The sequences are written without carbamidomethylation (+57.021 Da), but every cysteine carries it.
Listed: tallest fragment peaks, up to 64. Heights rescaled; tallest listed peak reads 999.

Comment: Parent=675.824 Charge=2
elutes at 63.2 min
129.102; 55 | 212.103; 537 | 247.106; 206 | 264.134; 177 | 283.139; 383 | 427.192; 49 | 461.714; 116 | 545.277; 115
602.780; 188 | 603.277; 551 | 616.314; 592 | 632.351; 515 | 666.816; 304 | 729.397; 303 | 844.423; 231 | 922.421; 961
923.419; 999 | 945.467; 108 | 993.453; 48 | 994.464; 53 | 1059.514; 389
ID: QYNTDIANANAR
Certainty: confident
Monoisotopic mass: 1349.6324 Da
Peaks accounted for: 264.134 a2; 545.277 y5; 603.277 y11-NH3^2+; 616.314 y6; 666.816 precursor-H2O^2+; 729.397 y7; 844.423 y8; 945.467 y9; 1059.514 y10

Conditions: Organism of origin: Pseudomonas putida KT2440. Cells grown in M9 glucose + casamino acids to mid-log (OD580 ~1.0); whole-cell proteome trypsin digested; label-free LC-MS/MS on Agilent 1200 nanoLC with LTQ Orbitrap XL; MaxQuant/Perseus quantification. Sample details: strain: PaW85 (KT2440 isogenic); material: whole cells; genotype: truA deletion; medium: M9 glucose + casamino acids; time: mid-log phase. The protease here was trypsin. For these measurements the instrument was LTQ Orbitrap XL.